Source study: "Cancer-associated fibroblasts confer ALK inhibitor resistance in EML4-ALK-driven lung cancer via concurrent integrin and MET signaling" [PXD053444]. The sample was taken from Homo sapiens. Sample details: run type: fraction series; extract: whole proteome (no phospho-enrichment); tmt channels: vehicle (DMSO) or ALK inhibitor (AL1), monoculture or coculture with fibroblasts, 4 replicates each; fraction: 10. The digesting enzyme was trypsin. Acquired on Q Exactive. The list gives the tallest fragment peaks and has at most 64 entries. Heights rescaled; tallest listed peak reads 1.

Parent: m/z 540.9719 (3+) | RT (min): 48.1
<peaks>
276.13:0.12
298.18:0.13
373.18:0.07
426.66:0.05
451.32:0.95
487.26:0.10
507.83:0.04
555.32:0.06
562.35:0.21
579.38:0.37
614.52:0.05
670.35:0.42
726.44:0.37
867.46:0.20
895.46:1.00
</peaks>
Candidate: [Acetyl]-AALTRDPQFQK[TMTpro]
Probability correct: 99%
Elemental formula: C66[13C]7H118N18[15N]2O21; Explained intensity: 94%; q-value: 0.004; Protein: Glucose-6-phosphate isomerase (GPI, P06744); Protein's organism: Homo sapiens; Observed mass: 1619.894 Da; Residues the ladder does not order: A1-L3, T4-R5, P7-Q8
Marked peaks:
895.46: b8
451.32: y1
670.35: b6
726.44: y3
579.38: y2
562.35: y2-NH3
867.46: a8
298.18: b3
276.13: int. QF
373.18: int. TRD
555.32: b5